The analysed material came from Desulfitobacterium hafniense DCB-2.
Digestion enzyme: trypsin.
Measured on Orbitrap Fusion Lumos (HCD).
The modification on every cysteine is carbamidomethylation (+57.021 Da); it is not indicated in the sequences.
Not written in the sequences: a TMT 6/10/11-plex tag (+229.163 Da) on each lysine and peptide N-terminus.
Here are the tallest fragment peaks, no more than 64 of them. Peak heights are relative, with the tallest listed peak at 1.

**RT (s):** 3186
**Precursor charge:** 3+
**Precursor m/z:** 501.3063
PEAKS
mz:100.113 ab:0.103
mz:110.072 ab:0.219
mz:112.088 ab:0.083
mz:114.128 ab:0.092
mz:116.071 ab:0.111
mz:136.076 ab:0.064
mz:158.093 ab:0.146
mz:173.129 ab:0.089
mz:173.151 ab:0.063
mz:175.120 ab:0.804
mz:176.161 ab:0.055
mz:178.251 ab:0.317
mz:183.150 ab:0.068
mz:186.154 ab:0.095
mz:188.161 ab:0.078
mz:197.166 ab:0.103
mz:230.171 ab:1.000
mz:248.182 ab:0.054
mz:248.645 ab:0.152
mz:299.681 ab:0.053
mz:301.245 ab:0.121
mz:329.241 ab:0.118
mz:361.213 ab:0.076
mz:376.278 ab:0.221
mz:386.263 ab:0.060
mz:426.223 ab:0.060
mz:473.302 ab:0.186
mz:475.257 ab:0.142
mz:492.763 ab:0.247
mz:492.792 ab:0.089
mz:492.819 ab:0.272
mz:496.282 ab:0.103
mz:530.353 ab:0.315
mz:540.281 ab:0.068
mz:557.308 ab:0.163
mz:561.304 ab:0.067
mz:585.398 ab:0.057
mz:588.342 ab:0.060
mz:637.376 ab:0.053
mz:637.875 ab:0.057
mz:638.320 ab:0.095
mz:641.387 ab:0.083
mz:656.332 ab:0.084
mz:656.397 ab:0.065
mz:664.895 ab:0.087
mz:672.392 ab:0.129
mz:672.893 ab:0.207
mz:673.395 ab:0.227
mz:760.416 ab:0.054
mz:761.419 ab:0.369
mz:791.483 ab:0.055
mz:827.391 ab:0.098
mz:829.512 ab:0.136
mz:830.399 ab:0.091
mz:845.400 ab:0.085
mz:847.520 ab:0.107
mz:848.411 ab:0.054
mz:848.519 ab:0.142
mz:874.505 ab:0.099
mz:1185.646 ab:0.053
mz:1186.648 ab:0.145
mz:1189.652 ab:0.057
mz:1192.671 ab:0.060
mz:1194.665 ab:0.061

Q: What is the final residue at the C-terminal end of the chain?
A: Residue: arginine (R).

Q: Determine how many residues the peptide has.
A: Length: 9 residues.

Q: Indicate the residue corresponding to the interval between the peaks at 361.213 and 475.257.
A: Observed 114.044, residue mass 114.043, matched to asparagine (N).

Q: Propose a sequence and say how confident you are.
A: MNIKPLGDR, probability 0.98

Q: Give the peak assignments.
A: Imm-R-NH3 at 112.09 | y1-NH3 at 158.09 | y1 at 175.12 | tag ion at 230.17 | b1 at 361.21 | b4++ at 473.30 | b2 at 475.26 | y5-NH3 at 540.28 | y5 at 557.31 | b3 at 588.34

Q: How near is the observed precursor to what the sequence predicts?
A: We calculate m/z 501.3023, so the error is +7.9 ppm.